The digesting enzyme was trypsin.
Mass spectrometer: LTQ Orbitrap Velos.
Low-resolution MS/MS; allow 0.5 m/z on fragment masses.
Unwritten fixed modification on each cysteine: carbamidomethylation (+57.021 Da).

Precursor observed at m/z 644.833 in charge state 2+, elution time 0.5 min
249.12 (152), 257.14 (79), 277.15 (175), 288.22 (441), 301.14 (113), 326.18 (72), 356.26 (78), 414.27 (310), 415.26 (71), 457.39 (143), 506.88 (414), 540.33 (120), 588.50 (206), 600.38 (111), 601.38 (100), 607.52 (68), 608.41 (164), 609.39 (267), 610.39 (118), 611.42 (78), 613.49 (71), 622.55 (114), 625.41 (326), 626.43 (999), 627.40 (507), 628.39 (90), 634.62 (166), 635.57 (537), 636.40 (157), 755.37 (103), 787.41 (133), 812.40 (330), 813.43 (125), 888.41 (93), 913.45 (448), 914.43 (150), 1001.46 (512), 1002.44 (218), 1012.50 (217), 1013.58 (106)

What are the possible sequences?
IYVTGSQHDIR
Estimated confidence: 0.95

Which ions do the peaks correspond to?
{"249.12": "a2", "277.15": "b2", "288.22": "y2", "457.39": "y8++", "506.88": "y9++", "540.33": "y4", "588.50": "y10++", "635.57": "prec-H2O++", "755.37": "y6", "812.40": "y7", "813.43": "y7 M+1", "913.45": "y8", "914.43": "y8 M+1", "1001.46": "b9", "1002.44": "b9 M+1", "1012.50": "y9", "1013.58": "y9 M+1"}

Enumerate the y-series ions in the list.
y2, y4, y6, y7, y8, y9 and y10.

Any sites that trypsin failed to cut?
The peptide contains none.